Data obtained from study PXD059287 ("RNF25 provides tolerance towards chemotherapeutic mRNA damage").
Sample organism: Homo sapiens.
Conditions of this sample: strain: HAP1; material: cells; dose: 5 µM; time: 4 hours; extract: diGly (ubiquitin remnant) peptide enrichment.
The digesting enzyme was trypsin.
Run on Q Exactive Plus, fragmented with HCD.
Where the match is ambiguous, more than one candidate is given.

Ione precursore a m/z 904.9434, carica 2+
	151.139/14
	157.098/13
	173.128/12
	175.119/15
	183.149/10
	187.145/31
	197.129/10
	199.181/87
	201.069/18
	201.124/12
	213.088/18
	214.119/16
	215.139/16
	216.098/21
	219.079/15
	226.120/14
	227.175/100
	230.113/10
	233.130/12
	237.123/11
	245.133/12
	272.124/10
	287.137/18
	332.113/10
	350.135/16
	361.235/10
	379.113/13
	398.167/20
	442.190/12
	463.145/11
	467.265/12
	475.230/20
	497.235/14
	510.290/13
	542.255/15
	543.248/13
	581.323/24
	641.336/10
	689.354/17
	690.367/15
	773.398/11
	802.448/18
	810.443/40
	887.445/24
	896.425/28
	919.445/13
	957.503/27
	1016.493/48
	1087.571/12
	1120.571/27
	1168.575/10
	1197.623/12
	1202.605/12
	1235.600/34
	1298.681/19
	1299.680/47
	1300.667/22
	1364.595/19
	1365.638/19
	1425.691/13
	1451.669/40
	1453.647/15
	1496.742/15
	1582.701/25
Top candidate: LLMSEDYFTQAMEVK[+4.0251] (confidence 99%)
PTMs: a SILAC label on K15; Share of listed intensity explained: 36%; Backbone bonds with an ion: 9 of 14; Organism: Homo sapiens; Neutral mass: 1807.872 Da
Peak labels: 151.139 y1 | 199.181 a2 | 227.175 b2 | 361.235 y3-H2O | 510.290 y4 | 581.323 y5 | 810.443 y7 | 896.425 precursor-NH3++ | 957.503 y8 | 1120.571 y9 | 1235.600 y10 | 1451.669 y12 | 1582.701 y13